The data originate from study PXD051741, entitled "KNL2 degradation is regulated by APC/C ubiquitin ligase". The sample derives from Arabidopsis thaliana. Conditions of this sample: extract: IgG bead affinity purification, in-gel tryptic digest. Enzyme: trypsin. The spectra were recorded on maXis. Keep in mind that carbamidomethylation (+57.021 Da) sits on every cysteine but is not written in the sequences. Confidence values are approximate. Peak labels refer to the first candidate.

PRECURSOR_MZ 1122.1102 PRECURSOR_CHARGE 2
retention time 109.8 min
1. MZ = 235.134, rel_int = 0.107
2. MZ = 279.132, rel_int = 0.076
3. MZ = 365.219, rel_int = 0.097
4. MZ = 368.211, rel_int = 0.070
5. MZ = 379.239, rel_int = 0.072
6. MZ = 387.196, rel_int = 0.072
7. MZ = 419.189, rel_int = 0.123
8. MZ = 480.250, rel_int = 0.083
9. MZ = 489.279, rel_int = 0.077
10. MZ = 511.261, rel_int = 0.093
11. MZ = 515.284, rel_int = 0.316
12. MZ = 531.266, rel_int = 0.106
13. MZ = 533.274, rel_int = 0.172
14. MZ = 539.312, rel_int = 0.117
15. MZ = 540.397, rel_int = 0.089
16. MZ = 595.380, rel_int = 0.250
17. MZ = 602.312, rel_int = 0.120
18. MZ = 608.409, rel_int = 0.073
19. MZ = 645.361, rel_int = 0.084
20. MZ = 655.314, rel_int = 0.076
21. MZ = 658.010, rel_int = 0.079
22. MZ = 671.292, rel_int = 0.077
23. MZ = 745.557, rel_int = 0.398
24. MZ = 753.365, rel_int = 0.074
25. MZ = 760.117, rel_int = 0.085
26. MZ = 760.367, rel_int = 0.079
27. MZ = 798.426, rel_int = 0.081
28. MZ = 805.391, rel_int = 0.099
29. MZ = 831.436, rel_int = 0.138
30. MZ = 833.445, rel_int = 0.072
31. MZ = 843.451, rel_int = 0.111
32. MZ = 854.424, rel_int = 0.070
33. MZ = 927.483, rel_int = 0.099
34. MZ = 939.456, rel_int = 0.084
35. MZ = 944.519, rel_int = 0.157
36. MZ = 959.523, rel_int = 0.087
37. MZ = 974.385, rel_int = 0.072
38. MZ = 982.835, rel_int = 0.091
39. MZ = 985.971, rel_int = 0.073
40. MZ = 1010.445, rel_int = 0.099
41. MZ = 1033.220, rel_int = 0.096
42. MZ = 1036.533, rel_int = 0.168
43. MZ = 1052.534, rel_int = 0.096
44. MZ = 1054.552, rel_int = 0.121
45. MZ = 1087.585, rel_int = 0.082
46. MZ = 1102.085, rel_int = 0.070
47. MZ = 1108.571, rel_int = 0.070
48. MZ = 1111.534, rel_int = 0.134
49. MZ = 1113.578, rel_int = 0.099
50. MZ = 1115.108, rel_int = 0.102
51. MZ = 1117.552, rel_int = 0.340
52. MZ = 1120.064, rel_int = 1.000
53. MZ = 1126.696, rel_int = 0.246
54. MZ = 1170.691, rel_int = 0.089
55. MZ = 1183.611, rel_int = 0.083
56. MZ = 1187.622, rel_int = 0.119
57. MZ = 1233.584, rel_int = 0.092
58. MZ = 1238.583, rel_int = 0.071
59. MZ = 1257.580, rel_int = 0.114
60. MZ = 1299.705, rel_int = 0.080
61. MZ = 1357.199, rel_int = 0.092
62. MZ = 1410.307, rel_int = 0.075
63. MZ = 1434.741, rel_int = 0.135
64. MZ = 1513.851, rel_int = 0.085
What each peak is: 419.189: y3+ +DER, 645.361: y5+ +LL, 831.436: y6+ +W, 944.519: y7+ +L, 1170.691: y9+ +LL, 1513.851: y12+ +ITE, 843.451: b8+, 1299.705: b12+
Proposed peptide: EGTLESLITELLLWLLDER, 0.90
Mods: none | Chemical formula: C102H167N23O33 | Monoisotopic mass: 2242.2097 Da | Precursor mass error: -1.7 ppm | Cleavages seen: 7 of 18